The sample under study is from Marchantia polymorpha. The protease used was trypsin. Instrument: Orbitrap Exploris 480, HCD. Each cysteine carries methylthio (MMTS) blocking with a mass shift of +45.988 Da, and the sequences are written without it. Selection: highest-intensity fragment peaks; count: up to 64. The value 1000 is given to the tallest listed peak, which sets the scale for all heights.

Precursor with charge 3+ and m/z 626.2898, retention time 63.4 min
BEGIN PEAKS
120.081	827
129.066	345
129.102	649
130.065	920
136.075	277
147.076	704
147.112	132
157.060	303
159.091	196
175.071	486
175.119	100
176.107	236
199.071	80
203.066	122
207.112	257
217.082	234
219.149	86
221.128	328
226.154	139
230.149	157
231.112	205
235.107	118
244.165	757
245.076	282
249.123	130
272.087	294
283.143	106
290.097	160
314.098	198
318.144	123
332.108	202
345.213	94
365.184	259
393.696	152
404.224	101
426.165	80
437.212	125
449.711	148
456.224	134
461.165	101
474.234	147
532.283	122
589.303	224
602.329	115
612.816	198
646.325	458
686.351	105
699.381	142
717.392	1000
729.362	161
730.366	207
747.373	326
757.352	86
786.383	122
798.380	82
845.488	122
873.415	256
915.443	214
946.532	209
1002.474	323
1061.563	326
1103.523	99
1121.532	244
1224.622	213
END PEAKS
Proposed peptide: SSDESFYDTKPGFATPK (almost certain)
Modifications: none; Calculated monoisotopic mass: 1875.8527 Da; Error: -2.7 ppm; Explained intensity: 58%; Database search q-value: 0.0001; Measured neutral mass: 1875.848 Da; Residues the ladder does not order: E4-S5, P11-A14
What each peak is: Imm-F (120.081), y1-H2O (129.102), Imm-Y (136.075), a2 (147.076), y1 (147.112), b2-H2O (157.060), b2 (175.071), internal ES-H2O (199.071), internal SD (203.066), internal SF-CO (207.112), internal ES (217.082), y2-H2O (226.154), internal TK (230.149), internal SF (235.107), y2 (244.165), internal DE (245.076), b3-H2O (272.087), b3 (290.097), internal SDE-H2O (314.098), internal SDE (332.108), y3 (345.213), internal FYD (426.165), internal PGFAT (474.234), y6-H2O (602.329), y11++ (612.816), y12++ (686.351), y7-H2O (699.381), y7 (717.392), y8 (845.488), y9 (946.532), y10 (1061.563), y11 (1224.622)